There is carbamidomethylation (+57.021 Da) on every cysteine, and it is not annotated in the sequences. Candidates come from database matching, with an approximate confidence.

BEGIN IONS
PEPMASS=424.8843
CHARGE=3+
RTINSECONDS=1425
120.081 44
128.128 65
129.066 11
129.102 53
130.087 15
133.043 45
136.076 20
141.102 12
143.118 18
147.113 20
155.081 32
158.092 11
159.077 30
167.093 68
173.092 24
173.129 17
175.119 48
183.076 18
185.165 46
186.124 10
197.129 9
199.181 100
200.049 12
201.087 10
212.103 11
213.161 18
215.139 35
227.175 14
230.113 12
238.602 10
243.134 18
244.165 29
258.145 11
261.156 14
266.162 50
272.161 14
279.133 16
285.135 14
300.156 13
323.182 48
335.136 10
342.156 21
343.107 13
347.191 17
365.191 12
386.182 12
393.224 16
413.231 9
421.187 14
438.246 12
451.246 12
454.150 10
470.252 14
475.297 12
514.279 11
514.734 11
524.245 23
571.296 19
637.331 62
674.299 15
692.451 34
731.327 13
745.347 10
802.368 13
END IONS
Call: no peptide assigned
Precursor neutral mass: 1271.631 Da

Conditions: Species sampled: Megalocytivirus sp. Recorded for this sample: strain: FD201807; material: supernatant of virus-infected cells; genome: OQ475017. Digestion: trypsin. Measured on Q Exactive HF (HCD).